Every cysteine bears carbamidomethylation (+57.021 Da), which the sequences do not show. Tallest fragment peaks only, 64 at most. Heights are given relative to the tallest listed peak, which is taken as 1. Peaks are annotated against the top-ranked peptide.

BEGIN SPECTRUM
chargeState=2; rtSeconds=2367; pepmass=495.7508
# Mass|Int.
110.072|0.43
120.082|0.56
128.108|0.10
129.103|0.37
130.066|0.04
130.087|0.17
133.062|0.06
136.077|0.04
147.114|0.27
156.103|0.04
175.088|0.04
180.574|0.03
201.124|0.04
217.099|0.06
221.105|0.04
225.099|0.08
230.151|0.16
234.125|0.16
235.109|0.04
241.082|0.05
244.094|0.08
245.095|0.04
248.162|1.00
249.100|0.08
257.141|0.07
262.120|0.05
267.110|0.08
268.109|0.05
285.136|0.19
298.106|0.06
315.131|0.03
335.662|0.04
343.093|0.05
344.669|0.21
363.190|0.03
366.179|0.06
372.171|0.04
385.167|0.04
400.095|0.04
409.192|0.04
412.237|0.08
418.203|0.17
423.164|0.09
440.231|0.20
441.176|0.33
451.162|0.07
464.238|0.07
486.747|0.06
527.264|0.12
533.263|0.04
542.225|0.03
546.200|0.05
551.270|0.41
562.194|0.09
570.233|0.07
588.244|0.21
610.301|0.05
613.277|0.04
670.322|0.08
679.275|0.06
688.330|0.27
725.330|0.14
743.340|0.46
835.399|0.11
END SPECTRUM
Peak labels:
110.072,immonium H
120.082,immonium F
128.108,a1
129.103,y1-H2O
130.087,y1-NH3
147.114,y1
156.103,b1
225.099,int(HS)
230.151,y2-H2O
248.162,y2
257.141,int(FH-CO)
285.136,int(FH)
335.662,y6-H2O^2
344.669,y6^2
363.190,y3
372.171,b6^2
412.237,a3
418.203,y7^2
440.231,b3
441.176,int(HSTD)
464.238,y4
486.747,precursor-H2O^2
527.264,b4
533.263,y5-H2O
551.270,y5
610.301,b5-H2O
670.322,y6-H2O
688.330,y6
725.330,b6-H2O
743.340,b6
835.399,y7
Peptide: [Acetyl]-LFHSTDTK [very strong]
Molecular formula: C44H67N11O15; Calculated mass: 989.4818 Da; Explained intensity: 76%; Observed mass: 989.487 Da

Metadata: Derived from Homo sapiens. Proteins were subjected to digestion with trypsin. The fragmentation method was HCD.